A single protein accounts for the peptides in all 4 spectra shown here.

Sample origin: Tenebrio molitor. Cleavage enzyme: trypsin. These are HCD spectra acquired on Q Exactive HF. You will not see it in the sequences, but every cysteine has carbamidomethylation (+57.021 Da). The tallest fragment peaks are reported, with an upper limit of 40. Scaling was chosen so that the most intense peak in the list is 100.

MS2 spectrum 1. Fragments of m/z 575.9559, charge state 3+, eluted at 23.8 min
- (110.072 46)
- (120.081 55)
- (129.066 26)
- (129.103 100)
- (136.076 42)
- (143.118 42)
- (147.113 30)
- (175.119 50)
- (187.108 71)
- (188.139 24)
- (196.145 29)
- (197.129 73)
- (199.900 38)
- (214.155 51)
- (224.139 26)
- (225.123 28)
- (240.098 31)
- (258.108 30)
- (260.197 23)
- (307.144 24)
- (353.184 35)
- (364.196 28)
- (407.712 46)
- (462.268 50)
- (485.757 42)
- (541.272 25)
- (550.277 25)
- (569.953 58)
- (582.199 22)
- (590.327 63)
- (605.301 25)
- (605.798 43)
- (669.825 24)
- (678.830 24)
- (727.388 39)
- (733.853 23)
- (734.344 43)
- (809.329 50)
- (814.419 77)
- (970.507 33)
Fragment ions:
y1 175.119
y4 462.268
y5 590.327
y6 727.388
y6++ 364.196
y7 814.419
y7++ 407.712
y9 970.507
y9++ 485.757
y10++ 550.277
y12++ 678.830
y10-H2O++ 541.272
y11-H2O++ 605.301
y11-NH3++ 605.798
y12-H2O++ 669.825
y13-H2O++ 733.853
y13-NH3++ 734.344
b2-H2O 224.139
b2-NH3 225.123
b3-NH3 353.184
a2 214.155
precursor-H2O+++ 569.953
int. VS 187.108
int. QE-H2O 240.098
int. QE 258.108
imm(H) 110.072
Candidate: QLQEQEGVSHQSVTR
Confidence: 0.99
Not ruled out: n/a

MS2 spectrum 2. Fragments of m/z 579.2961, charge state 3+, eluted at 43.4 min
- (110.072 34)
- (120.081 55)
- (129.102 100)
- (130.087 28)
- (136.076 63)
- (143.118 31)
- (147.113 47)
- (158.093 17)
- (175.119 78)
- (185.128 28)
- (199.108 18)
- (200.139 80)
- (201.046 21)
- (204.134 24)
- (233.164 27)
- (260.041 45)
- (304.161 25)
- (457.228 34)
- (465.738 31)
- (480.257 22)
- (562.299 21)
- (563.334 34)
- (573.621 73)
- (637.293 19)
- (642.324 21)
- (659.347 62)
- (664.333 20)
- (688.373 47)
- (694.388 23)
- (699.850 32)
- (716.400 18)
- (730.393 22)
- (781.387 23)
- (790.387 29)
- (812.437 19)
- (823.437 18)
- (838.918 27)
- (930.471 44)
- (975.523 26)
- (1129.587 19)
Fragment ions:
y1 175.119
y4 480.257
y6 694.388
y7 823.437
y13++ 790.387
b5 642.324
b7++ 457.228
b11++ 664.333
b12++ 699.850
b13++ 781.387
y1-NH3 158.093
precursor-NH3+++ 573.621
imm(Y) 136.076
Candidate: RLENERDELTAAYR
Confidence: 0.99
Not ruled out: n/a

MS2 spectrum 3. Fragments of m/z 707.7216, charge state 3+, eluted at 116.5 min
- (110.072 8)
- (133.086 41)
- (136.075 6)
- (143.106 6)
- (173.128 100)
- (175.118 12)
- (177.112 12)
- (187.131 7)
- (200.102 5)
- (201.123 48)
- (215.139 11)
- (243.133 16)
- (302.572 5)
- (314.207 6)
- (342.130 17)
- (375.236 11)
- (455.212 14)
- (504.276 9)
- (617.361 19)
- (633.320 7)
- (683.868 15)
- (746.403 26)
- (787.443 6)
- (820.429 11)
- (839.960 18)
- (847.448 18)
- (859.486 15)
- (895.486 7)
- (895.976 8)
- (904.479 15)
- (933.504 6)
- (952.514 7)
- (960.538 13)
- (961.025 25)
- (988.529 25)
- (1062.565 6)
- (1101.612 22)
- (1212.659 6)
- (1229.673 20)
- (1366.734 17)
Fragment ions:
y1 175.118
y3 375.236
y4 504.276
y5 617.361
y6 746.403
y7 859.486
y8 988.529
y9 1101.612
y10 1229.673
y11 1366.734
y11++ 683.868
y14++ 839.960
y15++ 904.479
y16++ 961.025
b2 201.123
b3 314.207
y16-NH3++ 952.514
a2 173.128
int. AQ 200.102
int. LE-CO 215.139
int. LE 243.133
imm(H) 110.072
Candidate: SLLEAQLHQIEIELESIR
Confidence: 0.99
Not ruled out: n/a

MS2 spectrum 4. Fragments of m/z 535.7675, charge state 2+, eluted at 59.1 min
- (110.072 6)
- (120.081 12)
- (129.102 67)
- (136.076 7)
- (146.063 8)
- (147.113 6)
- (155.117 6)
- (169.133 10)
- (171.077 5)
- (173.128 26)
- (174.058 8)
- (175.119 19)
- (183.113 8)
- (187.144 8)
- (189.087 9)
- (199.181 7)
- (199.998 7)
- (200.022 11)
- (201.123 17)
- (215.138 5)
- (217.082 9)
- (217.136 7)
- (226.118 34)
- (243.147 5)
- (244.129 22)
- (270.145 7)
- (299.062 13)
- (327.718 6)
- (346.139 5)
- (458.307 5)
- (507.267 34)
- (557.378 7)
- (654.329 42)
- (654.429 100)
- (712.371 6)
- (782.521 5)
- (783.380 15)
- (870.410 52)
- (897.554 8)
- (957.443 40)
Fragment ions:
y1 175.119
y4 507.267
y6 783.380
y7 870.410
y8 957.443
b2 201.123
b2-H2O 183.113
b3-H2O 270.145
a2 173.128
int. SE-CO 189.087
int. SE 217.082
imm(F) 120.081
Candidate: LSSEFGQFR
Confidence: 0.99
Not ruled out: n/a

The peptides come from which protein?
Myosin tail domain-containing protein (GEV33_012127, A0A8J6L999).

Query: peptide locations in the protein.
SLLEAQLHQIEIELESIR (317-334), RLENERDELTAAYR (522-535), LSSEFGQFR (551-559), QLQEQEGVSHQSVTR (1120-1134).

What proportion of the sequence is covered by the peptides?
56 of 1186 residues (5%).